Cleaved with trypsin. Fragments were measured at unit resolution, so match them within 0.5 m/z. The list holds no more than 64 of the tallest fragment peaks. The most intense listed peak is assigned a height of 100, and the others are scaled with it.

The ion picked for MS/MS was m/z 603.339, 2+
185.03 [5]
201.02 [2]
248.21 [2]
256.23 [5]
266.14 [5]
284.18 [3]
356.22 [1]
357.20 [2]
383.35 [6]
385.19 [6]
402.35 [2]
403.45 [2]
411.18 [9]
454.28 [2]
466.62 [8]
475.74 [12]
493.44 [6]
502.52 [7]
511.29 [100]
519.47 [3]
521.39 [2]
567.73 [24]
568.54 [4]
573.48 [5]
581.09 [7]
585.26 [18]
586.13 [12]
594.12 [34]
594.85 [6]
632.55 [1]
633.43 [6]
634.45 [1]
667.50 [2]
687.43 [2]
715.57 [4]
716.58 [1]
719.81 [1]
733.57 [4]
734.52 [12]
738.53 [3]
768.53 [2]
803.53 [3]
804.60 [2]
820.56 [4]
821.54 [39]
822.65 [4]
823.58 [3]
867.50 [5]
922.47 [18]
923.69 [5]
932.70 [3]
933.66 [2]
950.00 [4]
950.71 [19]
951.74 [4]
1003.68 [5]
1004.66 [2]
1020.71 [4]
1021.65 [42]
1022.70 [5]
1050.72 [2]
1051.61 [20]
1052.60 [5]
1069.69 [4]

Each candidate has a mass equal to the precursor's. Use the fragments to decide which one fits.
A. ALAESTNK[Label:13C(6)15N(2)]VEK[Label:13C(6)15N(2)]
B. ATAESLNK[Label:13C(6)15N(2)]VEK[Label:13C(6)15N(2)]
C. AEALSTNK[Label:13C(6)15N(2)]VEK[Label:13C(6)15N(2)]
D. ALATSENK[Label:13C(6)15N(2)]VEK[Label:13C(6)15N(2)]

(A)
How many b and y ions match? 20 for A, 10 for B, 15 for C and 17 for D.

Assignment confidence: almost certain
Ions assigned: 284.18 (y2 +EK[Label:13C(6)15N(2)]), 383.35 (y3 +V), 519.47 (y4 +K[Label:13C(6)15N(2)]), 633.43 (y5 +N), 734.52 (y6 +T), 821.54 (y7 +S), 411.18 (y7^2+), 950.71 (y8 +E), 475.74 (y8^2+), 1021.65 (y9 +A), 511.29 (y9^2+), 567.73 (y10^2+ +L), 256.23 (b3 +ALA), 385.19 (b4 +E), 573.48 (b6 +ST), 687.43 (b7 +N), 922.47 (b9 +K[Label:13C(6)15N(2)]V), 1051.61 (b10 +E), 266.14 (y2-H2O), 803.53 (y7-H2O), 1003.68 (y9-H2O), 454.28 (b5-H2O), 357.20 (a4), 594.12 (p-H2O^2+), 634.45 (y5 M+1), 822.65 (y7 M+1), 951.74 (y8 M+1), 1022.70 (y9 M+1), 1052.60 (b10 M+1)